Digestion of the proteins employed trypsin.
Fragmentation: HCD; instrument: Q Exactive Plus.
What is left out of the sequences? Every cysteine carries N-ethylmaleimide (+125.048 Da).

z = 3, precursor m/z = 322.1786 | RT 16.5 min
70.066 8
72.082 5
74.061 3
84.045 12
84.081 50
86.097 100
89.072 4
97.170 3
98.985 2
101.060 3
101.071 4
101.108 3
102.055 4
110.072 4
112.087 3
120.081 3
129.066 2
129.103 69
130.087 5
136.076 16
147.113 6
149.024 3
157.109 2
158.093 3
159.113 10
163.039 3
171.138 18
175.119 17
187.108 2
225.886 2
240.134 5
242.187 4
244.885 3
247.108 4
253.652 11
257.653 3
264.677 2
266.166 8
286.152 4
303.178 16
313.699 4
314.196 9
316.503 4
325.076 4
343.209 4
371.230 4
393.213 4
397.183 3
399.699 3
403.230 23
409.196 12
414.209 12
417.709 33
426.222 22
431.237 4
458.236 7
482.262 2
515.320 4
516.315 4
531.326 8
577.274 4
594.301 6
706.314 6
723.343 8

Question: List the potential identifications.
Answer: LKEYQQR (very strong)

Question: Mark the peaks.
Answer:
  84.05 E-H2O immonium
  84.08 K-NH3 immonium
  86.10 L/I immonium
  101.07 Q immonium
  101.11 K immonium
  102.06 E immonium
  112.09 R-NH3 immonium
  136.08 Y immonium
  157.11 y1-H2O+
  158.09 y1-NH3+
  175.12 y1+
  242.19 b2+
  286.15 y2-NH3+
  303.18 y2+
  316.50 precursor-NH3+++
  371.23 b3+
  414.21 y3-NH3+
  417.71 y6-NH3++
  426.22 y6++
  431.24 y3+
  577.27 y4-NH3+
  594.30 y4+
  706.31 y5-NH3+
  723.34 y5+

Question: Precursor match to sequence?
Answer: From the calculated m/z, 322.1785, an error of +0.2 ppm follows.